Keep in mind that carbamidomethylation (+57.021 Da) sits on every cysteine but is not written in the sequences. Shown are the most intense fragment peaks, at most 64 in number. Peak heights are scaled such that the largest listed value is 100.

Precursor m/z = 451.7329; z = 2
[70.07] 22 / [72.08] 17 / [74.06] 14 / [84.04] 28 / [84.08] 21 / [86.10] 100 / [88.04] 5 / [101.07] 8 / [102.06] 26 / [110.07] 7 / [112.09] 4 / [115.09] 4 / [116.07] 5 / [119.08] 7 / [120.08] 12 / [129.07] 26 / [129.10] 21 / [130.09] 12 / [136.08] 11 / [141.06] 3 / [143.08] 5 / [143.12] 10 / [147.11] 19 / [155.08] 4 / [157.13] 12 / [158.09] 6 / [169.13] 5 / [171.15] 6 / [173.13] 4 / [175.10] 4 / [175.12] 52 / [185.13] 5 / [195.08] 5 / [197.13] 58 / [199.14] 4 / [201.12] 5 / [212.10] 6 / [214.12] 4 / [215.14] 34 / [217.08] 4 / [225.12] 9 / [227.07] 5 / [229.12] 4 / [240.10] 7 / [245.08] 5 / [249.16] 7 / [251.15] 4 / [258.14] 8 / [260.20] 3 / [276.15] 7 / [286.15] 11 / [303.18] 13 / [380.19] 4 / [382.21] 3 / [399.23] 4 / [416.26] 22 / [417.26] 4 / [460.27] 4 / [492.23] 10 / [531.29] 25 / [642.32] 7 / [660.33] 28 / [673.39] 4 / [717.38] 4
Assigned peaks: 175.12 -> y1, 303.18 -> y2, 416.26 -> y3, 531.29 -> y4, 660.33 -> y5, 158.09 -> y1-NH3, 286.15 -> y2-NH3, 399.23 -> y3-NH3, 642.32 -> y5-H2O, 225.12 -> b2-H2O, 102.06 -> a1, 215.14 -> a2, 201.12 -> int(DL-CO), 217.08 -> int(ED-CO), 227.07 -> int(ED-H2O), 229.12 -> int(DL), 245.08 -> int(ED), 84.04 -> immonium E-H2O, 86.10 -> immonium L/I, 88.04 -> immonium D, 101.07 -> immonium Q, 112.09 -> immonium R-NH3
ID: EIEDLQR
Reliability: 0.98
Formula: C37H63N11O15; Theoretical neutral mass: 901.4505 Da; Precursor error: +0.8 ppm; Cleavages seen: 5 of 6; Protein: Unconventional myosin-X (MYO10, Q9HD67); Location: 896-902; Species: Homo sapiens; Precursor neutral mass: 901.451 Da

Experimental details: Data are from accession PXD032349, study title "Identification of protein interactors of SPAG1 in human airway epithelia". Derived from Homo sapiens. Digestion enzyme: trypsin. Spectra from Q Exactive HF, fragmentation method HCD.